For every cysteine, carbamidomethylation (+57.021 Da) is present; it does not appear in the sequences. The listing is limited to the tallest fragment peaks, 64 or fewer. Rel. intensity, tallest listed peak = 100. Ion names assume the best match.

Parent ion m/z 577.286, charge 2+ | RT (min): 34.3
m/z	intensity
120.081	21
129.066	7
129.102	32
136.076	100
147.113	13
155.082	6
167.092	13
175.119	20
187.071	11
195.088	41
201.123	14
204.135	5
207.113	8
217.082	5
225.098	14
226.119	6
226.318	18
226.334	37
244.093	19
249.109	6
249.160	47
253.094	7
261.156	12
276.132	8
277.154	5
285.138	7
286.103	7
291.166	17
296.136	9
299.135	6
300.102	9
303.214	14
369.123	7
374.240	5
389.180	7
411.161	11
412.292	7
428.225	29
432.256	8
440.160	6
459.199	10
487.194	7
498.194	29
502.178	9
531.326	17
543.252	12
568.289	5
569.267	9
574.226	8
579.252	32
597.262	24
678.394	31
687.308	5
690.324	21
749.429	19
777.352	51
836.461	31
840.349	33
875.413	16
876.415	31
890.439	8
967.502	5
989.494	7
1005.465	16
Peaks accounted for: y1 +R at 175.12 | y2 +K at 303.21 | y3 +E at 432.26 | y4 +V at 531.33 | y5 +F at 678.39 | y6 +A at 749.43 | y7 +S at 836.46 | y8 +M at 967.50 | b2 +EG at 187.07 | b3-H2O at 300.10 | imm F at 120.08
Peptide matches: {"EGMSAFVEKR": "firm, 99%"}
Mods: none; Molecular formula: C49H80N14O16S; Calculated monoisotopic mass: 1152.5597 Da; Matched intensity: 18%; Cleavages seen: 8 of 9; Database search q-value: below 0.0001; From protein: Enoyl-CoA hydratase, mitochondrial (Echs1, P14604); Position in protein: 274-283
Probable second peptide in the scan: GHTDSVQDISFDHSGK, 3+, precursor 577.26. Ions: y1 at 147.11 | b2 at 195.09 | y2 at 204.14 | y3 at 291.17 | b3 at 296.14 | b4 at 411.16 | y4 at 428.23 | b5 at 498.19 | y5 at 543.25 | b6 at 597.26 | y6 at 690.32 | y7 at 777.35 | b8 at 840.35 | y8 at 890.44 | y9 at 1005.47

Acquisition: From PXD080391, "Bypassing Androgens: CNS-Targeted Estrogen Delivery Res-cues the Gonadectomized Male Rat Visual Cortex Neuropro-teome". Source organism: Rattus norvegicus. Sample details: strain: Brown Norway; material: visual cortex; treatment: orchiectomy. Protease for the digest: trypsin. For these measurements the instrument was Orbitrap Exploris 480.